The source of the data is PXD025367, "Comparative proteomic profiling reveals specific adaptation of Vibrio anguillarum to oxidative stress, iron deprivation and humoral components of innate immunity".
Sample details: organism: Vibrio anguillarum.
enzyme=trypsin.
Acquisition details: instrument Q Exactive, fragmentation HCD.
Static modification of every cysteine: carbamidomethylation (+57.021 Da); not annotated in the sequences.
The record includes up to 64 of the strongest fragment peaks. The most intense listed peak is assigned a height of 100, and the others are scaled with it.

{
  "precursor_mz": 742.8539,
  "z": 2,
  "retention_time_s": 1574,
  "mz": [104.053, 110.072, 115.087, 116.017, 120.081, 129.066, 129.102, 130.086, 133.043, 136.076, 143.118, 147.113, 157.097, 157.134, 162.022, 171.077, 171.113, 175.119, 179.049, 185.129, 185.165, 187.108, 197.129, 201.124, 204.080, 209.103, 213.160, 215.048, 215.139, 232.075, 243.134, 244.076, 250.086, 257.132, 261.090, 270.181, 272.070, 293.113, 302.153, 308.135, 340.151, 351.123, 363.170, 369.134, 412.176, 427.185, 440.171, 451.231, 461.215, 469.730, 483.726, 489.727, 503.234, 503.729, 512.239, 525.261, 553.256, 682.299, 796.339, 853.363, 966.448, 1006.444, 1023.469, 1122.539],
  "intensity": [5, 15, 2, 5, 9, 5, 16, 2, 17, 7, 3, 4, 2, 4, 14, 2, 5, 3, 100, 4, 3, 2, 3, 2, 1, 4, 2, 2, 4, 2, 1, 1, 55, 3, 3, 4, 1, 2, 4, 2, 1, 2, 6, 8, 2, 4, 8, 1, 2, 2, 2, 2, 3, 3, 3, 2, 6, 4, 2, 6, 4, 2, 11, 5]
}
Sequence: CAHALENGLGVIAC
Reliability: 0.99
PTMs: only the fixed ones; Precursor mass error: +1.4 ppm; Share of listed intensity explained: 78%
Assigned peaks: 110.072 imm(H); 129.102 int(GV-28); 133.043 a1; 143.118 int(GL-28); 157.097 int(GV); 157.134 int(AL-28); 171.113 int(GL); 179.049 y1; 185.129 int(AL); 185.165 int(VI-28); 204.080 a2; 209.103 int(AH); 213.160 int(VI); 215.139 int(LE-28); 232.075 b2; 243.134 int(LE); 250.086 y2; 270.181 int(LGV); 351.123 b3-18; 363.170 y3; 369.134 b3; 412.176 a4; 427.185 b8^2+; 440.171 b4; 451.231 int(HALE); 483.726 b9^2+; 503.234 b10-18^2+; 503.729 b10-17^2+; 512.239 b10^2+; 525.261 a5; 553.256 b5; 682.299 b6; 796.339 b7; 853.363 b8; 966.448 b9; 1006.444 b10-17; 1023.469 b10; 1122.539 b11